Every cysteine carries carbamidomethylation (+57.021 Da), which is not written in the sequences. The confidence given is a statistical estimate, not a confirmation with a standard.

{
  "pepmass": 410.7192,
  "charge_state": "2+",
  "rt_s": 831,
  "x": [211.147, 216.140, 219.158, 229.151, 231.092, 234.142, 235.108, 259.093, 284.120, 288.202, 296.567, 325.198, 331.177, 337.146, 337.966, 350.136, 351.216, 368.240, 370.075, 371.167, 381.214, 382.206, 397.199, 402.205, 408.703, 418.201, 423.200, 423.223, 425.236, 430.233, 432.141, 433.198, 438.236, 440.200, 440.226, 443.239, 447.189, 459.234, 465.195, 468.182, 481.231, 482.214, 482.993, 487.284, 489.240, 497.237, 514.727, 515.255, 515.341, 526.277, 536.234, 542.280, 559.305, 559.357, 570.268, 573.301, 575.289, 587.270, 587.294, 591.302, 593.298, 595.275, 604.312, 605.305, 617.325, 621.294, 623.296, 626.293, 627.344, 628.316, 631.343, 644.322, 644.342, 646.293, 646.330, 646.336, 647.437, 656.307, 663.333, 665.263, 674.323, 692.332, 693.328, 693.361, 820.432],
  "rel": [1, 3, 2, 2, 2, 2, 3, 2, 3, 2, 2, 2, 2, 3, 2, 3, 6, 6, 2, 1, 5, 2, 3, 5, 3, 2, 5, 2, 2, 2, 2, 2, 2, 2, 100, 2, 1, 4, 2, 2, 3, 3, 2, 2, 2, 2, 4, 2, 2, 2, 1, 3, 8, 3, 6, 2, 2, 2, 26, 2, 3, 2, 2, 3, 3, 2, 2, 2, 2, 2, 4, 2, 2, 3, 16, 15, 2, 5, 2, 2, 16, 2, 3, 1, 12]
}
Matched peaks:
- y2, 234.142
- y3, 381.214
- y5, 593.298
- b3, 325.198
- b4, 440.226
- b5, 587.294
- b6, 674.323
- y5-18, 575.289
- b4-17, 423.200
- b5-17, 570.268
- a6, 646.330
- prec-17^2, 402.205
- prec, 820.432
- internal FS, 235.108
- internal DFS, 350.136
- internal PDFS, 447.189
Assignment: RAPDFSK
Certainty: 95%
Other possibilities: nothing close
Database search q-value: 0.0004 | Species: Caulobacter vibrioides | Measured neutral mass: 819.424 Da | Residues whose order the peaks leave open: R1-A2

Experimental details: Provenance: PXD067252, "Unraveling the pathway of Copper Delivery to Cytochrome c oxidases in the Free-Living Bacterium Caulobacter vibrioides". Sample from Caulobacter vibrioides NA1000. Sample details: strain: NA1000; material: whole cells. Digestion was done with trypsin. Acquisition instrument: timsTOF Pro.